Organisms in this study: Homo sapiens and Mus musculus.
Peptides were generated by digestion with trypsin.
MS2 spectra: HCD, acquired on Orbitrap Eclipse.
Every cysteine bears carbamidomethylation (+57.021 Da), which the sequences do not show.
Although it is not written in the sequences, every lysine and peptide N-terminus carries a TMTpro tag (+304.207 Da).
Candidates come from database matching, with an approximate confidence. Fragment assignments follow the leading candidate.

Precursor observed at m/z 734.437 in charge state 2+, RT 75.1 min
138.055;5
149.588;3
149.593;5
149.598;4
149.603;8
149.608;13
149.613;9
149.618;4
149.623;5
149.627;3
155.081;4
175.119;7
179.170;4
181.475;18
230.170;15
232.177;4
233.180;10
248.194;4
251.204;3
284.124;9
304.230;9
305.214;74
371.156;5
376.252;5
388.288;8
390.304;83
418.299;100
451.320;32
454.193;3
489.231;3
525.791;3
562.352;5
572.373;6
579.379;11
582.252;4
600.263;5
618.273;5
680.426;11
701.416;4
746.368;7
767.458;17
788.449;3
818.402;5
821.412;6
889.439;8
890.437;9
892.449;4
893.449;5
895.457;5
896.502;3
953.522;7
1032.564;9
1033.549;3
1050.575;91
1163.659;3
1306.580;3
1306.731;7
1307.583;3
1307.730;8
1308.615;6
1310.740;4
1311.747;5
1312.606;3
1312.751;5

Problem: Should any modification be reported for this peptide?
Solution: None to report.

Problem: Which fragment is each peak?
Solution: y1 +K = 451.32 | y2 +Q = 579.38 | y3 +T = 680.43 | y4 +S = 767.46 | y5 +E = 896.50 | y6 +G = 953.52 | y7 +P = 1050.58 | y7++ = 525.79 | b1 +I = 418.30 | b3 +PG = 572.37 | b4 +E = 701.42 | b5 +S = 788.45 | y2-NH3 = 562.35 | y7-H2O = 1032.56 | y7-NH3 = 1033.55 | a1 = 390.30 | internal-PG = 155.08 | internal-PGE = 284.12 | internal-PGES = 371.16 | internal-PGESTQ = 600.26 | intact tag = 305.21

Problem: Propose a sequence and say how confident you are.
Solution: IPGESTQK
Confidence: confident, 99%

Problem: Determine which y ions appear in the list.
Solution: y1, y2, y3, y4, y5, y6 and y7.